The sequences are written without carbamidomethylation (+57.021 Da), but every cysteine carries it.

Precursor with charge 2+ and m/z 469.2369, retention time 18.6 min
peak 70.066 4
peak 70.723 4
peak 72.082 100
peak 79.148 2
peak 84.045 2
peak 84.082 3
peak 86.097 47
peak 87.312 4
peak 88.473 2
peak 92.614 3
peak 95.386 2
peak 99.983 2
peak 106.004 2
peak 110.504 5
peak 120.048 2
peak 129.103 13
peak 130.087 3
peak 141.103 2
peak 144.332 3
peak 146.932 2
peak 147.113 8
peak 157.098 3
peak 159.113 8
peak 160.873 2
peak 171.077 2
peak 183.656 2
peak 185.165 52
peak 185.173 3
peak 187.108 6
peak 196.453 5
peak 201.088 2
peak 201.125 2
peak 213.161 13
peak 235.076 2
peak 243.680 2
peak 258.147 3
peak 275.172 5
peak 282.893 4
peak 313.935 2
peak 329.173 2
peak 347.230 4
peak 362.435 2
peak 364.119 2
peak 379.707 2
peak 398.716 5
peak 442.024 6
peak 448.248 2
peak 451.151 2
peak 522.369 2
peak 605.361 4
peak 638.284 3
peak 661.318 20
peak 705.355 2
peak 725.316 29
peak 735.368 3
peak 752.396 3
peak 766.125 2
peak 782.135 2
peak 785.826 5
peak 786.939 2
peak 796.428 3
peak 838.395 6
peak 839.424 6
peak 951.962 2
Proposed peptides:
1. VLSSM[+15.9949]EQK [near certain, 99%]
Modified residues: oxidation on M5
Formula: C38H68N10O15S
Mass error: +0.7 ppm
Explained intensity: 70%
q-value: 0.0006
Protein match: 14-3-3 domain-containing protein (ywhaz, A0A671TNW1)
Precursor neutral mass: 936.459 Da
Identified fragments:
147.11	y1
275.17	y2
638.28	y5
725.32	y6
838.40	y7
213.16	b2
129.10	y1-H2O
130.09	y1-NH3
258.15	y2-NH3
661.32	y6-CH4SO
185.17	a2
201.13	int. LS
235.08	int. SM[+15.9949]
364.12	int. SM[+15.9949]E
451.15	int. SSM[+15.9949]E
72.08	Imm-V
84.05	Imm-E-H2O
84.08	Imm-K-NH3
86.10	Imm-L/I

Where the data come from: This sample is of Sparus aurata origin. Experimental condition: material: skin mucus; treatment: hypoxia. Proteins were subjected to digestion with trypsin. Instrument used: Q Exactive.